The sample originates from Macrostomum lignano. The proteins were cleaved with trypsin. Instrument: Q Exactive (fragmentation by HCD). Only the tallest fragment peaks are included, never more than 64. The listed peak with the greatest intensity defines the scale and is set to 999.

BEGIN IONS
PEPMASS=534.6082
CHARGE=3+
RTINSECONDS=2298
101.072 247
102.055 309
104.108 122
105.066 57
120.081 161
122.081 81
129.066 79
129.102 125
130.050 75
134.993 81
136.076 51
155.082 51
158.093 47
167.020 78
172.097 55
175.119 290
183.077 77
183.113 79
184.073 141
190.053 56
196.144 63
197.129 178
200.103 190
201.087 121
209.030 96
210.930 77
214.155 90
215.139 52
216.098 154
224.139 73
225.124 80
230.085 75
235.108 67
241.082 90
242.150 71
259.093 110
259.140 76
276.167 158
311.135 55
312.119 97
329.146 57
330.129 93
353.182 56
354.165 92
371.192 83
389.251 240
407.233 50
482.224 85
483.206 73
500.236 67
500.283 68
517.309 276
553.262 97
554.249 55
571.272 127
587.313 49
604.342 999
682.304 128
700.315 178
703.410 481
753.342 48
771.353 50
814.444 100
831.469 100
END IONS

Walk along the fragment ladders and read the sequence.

Since the precursor at m/z 534.6082 has charge 3+, its neutral mass is 1600.803 Da.

Starting from water plus a proton (19.018), the y series reads from the C-terminus:
y1 175.119: +156.101 = R
y2 276.167: +101.048 = T
y3 389.251: +113.084 = L/I
y4 517.309: +128.058 = Q
y5 604.342: +87.033 = S
y6 703.410: +99.068 = V
y7 831.469: +128.059 = Q
The whole peptide (MH+) lies 770.34 above the last y ion, matching an unresolved gap

b series, read from the N-terminus, beginning at a proton (1.007):
b2 242.150: +241.143 = a gap that may be L/I + Q (this step gives no order)
b3 371.192: +129.042 = E
b4 500.236: +129.044 = E
b5 571.272: +71.036 = A
b6 700.315: +129.043 = E
b7 771.353: +71.038 = A

From these steps alone: (241.143 Da)EEAEAQVSQLTR. Leu and Ile weigh the same, so both are written L.

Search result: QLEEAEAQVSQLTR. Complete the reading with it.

QL weighs 241.143, for the gap of 241.143.
The peptide's calculated mass is 1600.806 Da.

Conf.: 99%
Assignments: 175.119 y1 | 276.167 y2 | 389.251 y3 | 517.309 y4 | 604.342 y5 | 703.410 y6 | 831.469 y7 | 242.150 b2 | 371.192 b3 | 500.236 b4 | 571.272 b5 | 700.315 b6 | 771.353 b7 | 158.093 y1-NH3 | 259.140 y2-NH3 | 500.283 y4-NH3 | 587.313 y5-NH3 | 814.444 y7-NH3 | 407.233 y7-H2O 2+ | 224.139 b2-H2O | 225.124 b2-NH3 | 353.182 b3-H2O | 354.165 b3-NH3 | 482.224 b4-H2O | 483.206 b4-NH3 | 553.262 b5-H2O | 554.249 b5-NH3 | 682.304 b6-H2O | 753.342 b7-H2O | 101.072 a1 | 214.155 a2 | 183.077 int(EA-H2O) | 197.129 int(LT-H2O) | 200.103 int(AQ) | 201.087 int(EA) | 215.139 int(LT) | 216.098 int(SQ) | 241.082 int(EE-H2O) | 259.093 int(EE) | 311.135 int(EAQ-H2O) | 312.119 int(EEA-H2O) | 329.146 int(EAQ) | 330.129 int(EEA) | 102.055 immonium E